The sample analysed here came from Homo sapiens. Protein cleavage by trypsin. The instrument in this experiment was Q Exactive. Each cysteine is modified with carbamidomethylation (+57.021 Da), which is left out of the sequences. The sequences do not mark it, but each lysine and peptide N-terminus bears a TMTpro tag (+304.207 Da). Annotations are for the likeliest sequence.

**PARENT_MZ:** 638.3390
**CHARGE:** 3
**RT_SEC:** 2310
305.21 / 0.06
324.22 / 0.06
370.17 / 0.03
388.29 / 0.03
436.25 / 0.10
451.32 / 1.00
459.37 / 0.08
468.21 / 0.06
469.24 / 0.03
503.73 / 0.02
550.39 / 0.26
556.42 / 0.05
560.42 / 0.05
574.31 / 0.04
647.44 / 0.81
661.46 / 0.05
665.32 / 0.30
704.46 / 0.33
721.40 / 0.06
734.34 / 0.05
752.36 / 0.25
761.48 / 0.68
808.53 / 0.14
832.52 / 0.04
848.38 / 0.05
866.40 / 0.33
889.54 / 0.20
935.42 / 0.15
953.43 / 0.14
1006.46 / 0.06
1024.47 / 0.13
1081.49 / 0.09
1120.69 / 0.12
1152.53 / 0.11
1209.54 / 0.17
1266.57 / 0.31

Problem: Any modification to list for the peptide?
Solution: No, none to report.

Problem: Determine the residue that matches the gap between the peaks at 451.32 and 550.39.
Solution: Taking the difference yields 99.07, in agreement with valine (V), residue mass 99.07.

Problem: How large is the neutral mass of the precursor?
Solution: 1911.995 Da, the result of (m/z minus 1.00728) times 3.

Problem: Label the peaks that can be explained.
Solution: 451.32 is y1, 550.39 is y2, 647.44 is y3, 324.22 is y3++, 704.46 is y4, 761.48 is y5, 832.52 is y6, 889.54 is y7, 436.25 is b1, 665.32 is b3, 752.36 is b4, 866.40 is b5, 953.43 is b6, 1024.47 is b7, 1081.49 is b8, 1152.53 is b9, 1209.54 is b10, 1266.57 is b11, 734.34 is b4-H2O, 848.38 is b5-H2O, 935.42 is b6-H2O, 1006.46 is b7-H2O, 305.21 is intact tag

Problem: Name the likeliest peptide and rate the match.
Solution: MNDSNSAGAGGPVK
How sure: confident

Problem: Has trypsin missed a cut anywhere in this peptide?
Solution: No missed cleavages.